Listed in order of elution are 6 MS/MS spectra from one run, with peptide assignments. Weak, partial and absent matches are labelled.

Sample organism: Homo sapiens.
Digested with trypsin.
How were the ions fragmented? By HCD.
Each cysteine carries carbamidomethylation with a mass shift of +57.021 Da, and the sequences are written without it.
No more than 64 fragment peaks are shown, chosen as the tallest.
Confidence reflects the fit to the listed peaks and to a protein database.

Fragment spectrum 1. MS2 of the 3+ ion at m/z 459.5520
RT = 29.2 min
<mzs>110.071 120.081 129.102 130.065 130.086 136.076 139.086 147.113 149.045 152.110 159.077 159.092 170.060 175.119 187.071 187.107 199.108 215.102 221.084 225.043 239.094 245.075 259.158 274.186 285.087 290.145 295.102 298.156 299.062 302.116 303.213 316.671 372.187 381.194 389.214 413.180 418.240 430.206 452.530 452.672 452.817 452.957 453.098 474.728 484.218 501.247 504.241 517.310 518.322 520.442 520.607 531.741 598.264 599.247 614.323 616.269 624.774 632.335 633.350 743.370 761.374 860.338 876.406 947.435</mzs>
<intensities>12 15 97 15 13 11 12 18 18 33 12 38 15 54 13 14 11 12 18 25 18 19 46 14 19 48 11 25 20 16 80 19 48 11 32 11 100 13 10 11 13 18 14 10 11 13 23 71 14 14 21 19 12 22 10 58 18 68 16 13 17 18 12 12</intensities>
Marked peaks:
129.102,y(1)-H2O
130.086,y(1)-NH3
147.113,y(1)
152.110,y(2)²⁺
159.077,internal DA-CO
159.092,imm. W
187.071,internal DA
187.107,internal DV-CO
215.102,internal DV
245.075,internal DE
259.158,y(4)²⁺
298.156,b(2)-NH3
303.213,y(2)
316.671,y(5)²⁺
372.187,y(6)-H2O²⁺
381.194,y(6)²⁺
413.180,b(3)-NH3
418.240,y(3)
430.206,b(3)
484.218,b(4)-NH3
501.247,b(4)
517.310,y(4)
531.741,y(9)²⁺
598.264,b(5)-H2O
599.247,b(5)-NH3
614.323,y(5)-H2O
616.269,b(5)
624.774,y(10)²⁺
632.335,y(5)
743.370,y(6)-H2O
761.374,y(6)
860.338,b(7)
876.406,y(7)
947.435,y(8)
Proposed sequence: KWDADEDVDRK - 99%

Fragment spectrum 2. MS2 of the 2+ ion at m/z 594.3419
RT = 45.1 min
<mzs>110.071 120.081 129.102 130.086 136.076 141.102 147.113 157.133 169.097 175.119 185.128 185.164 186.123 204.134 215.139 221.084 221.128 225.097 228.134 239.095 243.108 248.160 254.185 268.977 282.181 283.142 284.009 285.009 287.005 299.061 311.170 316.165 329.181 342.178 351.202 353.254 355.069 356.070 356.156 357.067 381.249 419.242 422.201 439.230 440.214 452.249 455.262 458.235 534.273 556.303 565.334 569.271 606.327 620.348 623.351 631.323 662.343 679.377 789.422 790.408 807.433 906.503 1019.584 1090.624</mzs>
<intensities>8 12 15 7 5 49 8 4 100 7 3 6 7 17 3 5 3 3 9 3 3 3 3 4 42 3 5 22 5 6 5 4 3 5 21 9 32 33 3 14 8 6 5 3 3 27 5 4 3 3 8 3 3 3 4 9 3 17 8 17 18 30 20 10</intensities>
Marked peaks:
120.081,imm. F
129.102,y(1)-H2O
130.086,y(1)-NH3
141.102,a(2)
147.113,y(1)
157.133,internal AI-CO
169.097,b(2)
185.128,internal AI
186.123,y(2)-H2O
204.134,y(2)
215.139,internal IT
228.134,internal VQ
243.108,internal QN
254.185,a(3)
282.181,b(3)
311.170,internal NIT-H2O
329.181,internal NIT
342.178,internal VQN
351.202,y(3)
353.254,a(4)
381.249,b(4)
452.249,y(4)
455.262,internal IVQN
565.334,y(5)
606.327,b(6)-NH3
623.351,b(6)
662.343,y(6)-NH3
679.377,y(6)
789.422,y(7)-H2O
790.408,y(7)-NH3
807.433,y(7)
906.503,y(8)
1019.584,y(9)
1090.624,y(10)
Proposed sequence: PAIVQNITFGK - 99%

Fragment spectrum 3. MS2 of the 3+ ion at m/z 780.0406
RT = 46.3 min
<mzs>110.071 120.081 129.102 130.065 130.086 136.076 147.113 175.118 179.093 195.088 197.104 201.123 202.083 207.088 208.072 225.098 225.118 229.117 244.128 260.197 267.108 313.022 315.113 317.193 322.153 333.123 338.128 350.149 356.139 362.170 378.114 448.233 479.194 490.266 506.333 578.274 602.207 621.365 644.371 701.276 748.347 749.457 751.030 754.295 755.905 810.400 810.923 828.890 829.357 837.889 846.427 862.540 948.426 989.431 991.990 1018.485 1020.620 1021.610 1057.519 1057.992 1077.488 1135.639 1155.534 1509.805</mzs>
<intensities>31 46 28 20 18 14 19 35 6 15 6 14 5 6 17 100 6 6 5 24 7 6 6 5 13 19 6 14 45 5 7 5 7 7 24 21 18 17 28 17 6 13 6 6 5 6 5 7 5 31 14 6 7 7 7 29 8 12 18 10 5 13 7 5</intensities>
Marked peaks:
110.071,imm. H
120.081,imm. F
129.102,y(1)-H2O
130.086,y(1)-NH3
147.113,y(1)
197.104,a(2)
207.088,b(2)-H2O
225.098,b(2)
244.128,internal KD
260.197,y(2)
338.128,b(3)-H2O
356.139,b(3)
362.170,internal DFV
378.114,internal MMD
490.266,internal KDFV
506.333,y(4)
602.207,b(5)
621.365,y(5)
701.276,b(6)
749.457,y(6)
751.030,y(20)³⁺
862.540,y(7)
991.990,y(18)²⁺
1020.620,y(9)
1057.519,y(19)²⁺
1135.639,y(10)
Proposed sequence: SHMMDVQGSTQ[Deamidated]DSAIKDFVLK - 75%; alternatively SHMMDVQ[Deamidated]GSTQDSAIKDFVLK - 25%
Too few site-determining ions to place the modification firmly.

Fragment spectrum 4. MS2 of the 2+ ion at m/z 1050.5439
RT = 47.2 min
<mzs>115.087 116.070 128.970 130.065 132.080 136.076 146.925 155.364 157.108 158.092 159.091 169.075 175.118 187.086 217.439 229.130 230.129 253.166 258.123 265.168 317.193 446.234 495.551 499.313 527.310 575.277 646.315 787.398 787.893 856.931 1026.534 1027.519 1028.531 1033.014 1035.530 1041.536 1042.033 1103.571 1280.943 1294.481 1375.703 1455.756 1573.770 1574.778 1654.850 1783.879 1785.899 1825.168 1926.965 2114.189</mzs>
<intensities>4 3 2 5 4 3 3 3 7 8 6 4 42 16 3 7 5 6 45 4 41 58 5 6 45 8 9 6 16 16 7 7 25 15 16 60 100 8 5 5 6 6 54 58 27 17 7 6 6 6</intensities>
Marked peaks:
157.108,y(1)-H2O
158.092,y(1)-NH3
159.091,imm. W
175.118,y(1)
229.130,y(2)-NH3
230.129,a(2)
258.123,b(2)
317.193,y(3)
446.234,y(4)
499.313,a(4)
527.310,b(4)
575.277,y(5)
646.315,y(6)
787.398,y(16)²⁺
856.931,y(17)-NH3²⁺
1028.531,y(10)-H2O
1041.536,precursor-H2O²⁺
1042.033,precursor-NH3²⁺
1103.571,y(11)
1573.770,y(16)
1574.778,y(16) 13C
1654.850,b(16)
1783.879,b(17)
Proposed sequence: AWLRPTGSQGLSSLAEEAAR - 90%

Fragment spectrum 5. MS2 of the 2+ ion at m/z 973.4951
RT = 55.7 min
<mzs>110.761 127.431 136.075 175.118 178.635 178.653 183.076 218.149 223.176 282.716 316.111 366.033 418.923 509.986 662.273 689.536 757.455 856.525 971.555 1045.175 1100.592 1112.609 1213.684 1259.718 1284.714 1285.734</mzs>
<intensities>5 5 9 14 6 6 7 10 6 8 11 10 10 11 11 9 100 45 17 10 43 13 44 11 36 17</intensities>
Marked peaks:
175.118,y(1)
183.076,b(2)-NH3
316.111,internal DEA
662.273,b(6)
757.455,y(7)
856.525,y(8)
971.555,y(9)
1100.592,y(10)
1213.684,y(11)
1284.714,y(12)
Proposed sequence: AQDEAFALQ[Deamidated]DVPLSSVVR - 90%

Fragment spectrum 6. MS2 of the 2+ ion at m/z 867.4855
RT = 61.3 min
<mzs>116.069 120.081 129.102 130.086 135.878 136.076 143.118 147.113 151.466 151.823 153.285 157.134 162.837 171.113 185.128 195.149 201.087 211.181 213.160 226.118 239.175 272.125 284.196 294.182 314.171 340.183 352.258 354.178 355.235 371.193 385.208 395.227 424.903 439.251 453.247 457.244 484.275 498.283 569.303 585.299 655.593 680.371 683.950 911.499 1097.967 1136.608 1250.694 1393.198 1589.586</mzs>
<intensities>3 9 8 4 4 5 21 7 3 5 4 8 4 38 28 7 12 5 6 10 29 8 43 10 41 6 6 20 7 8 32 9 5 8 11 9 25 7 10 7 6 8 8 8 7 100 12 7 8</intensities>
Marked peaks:
120.081,imm. F
129.102,y(1)-H2O
130.086,y(1)-NH3
136.076,imm. Y
143.118,a(2)
147.113,y(1)
157.134,internal LA-CO
171.113,b(2)
185.128,internal LA
201.087,internal AE
213.160,internal VL
226.118,internal PQ
284.196,b(3)
294.182,y(2)
314.171,internal LAE
340.183,internal ELP
354.178,internal PQQ
355.235,b(4)
453.247,internal PQQV
457.244,y(3)
484.275,b(5)
585.299,y(4)
680.371,internal PQQVVQ
911.499,y(7)
1136.608,y(9)
Proposed sequence: AVLAELPQQVVQYFK as its M+1 isotope - 90%